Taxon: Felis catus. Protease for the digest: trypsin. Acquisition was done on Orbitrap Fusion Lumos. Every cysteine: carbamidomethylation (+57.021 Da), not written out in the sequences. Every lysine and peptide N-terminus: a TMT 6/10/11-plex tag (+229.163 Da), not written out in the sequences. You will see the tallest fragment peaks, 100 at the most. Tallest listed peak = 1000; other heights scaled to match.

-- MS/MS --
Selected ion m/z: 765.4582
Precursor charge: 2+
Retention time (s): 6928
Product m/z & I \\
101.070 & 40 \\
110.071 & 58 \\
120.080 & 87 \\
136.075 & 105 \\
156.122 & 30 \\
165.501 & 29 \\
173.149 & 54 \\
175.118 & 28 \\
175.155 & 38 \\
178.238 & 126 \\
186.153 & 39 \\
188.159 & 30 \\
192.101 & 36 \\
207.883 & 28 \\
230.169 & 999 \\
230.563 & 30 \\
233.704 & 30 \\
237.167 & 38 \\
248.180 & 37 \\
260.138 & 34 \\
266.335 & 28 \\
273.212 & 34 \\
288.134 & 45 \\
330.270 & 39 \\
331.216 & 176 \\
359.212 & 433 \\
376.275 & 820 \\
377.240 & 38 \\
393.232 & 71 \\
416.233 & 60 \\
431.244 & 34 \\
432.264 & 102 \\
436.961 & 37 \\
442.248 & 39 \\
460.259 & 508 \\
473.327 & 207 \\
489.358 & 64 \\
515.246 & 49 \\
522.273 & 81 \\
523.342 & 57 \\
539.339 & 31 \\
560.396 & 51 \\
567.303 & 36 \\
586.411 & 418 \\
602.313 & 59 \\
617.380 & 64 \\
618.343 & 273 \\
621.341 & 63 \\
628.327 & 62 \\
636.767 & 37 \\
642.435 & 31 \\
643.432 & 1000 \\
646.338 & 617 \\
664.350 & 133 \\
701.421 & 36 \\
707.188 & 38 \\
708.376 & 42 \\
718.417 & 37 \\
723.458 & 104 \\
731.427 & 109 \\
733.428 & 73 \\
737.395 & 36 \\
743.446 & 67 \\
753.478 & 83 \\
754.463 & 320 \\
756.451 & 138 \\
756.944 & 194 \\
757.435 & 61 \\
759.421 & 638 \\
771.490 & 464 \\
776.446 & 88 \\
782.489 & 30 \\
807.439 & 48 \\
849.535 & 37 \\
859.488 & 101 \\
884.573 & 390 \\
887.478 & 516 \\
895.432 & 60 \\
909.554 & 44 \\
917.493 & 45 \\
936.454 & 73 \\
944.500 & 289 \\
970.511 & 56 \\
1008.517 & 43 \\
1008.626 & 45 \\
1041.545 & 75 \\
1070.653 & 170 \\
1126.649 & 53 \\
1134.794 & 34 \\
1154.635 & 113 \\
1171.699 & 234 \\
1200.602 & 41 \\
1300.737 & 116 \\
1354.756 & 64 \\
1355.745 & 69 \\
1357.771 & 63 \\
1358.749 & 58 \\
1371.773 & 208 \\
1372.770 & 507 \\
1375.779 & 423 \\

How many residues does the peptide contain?
9 amino acid residues.

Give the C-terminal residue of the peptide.
Lysine, i.e. K.

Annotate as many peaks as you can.
376.275 = y(1)+, 489.358 = y(2)+, 586.411 = y(3)+, 643.432 = y(4)+, 771.490 = y(5)+, 884.573 = y(6)+, 1070.653 = y(7)+, 1171.699 = y(8)+, 359.212 = b(1)+, 460.259 = b(2)+, 646.338 = b(3)+, 759.421 = b(4)+, 887.478 = b(5)+, 944.500 = b(6)+, 1041.545 = b(7)+, 1154.635 = b(8)+, 754.463 = y(5)-NH3+, 442.248 = b(2)-H2O+, 628.327 = b(3)-H2O+, 331.216 = a(1)+, 432.264 = a(2)+, 618.343 = a(3)+, 731.427 = a(4)+, 859.488 = a(5)+, 1126.649 = a(8)+, 756.451 = prec-H2O++, 756.944 = prec-NH3++, 260.138 = TW-CO internal, 288.134 = TW internal, 101.070 = imm(Q), 230.169 = intact tag

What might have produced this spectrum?
1. ETWLQGPLK - 99%

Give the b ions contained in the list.
b1, b2, b3, b4, b5, b6, b7 and b8.

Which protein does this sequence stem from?
glutathione transferase (GSTP1, A0ABI7Z468), residues 265 to 273.

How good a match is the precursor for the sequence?
With a calculated m/z of 765.4582, the error comes to 0.0 ppm.

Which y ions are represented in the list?
y1, y2, y3, y4, y5, y6, y7 and y8.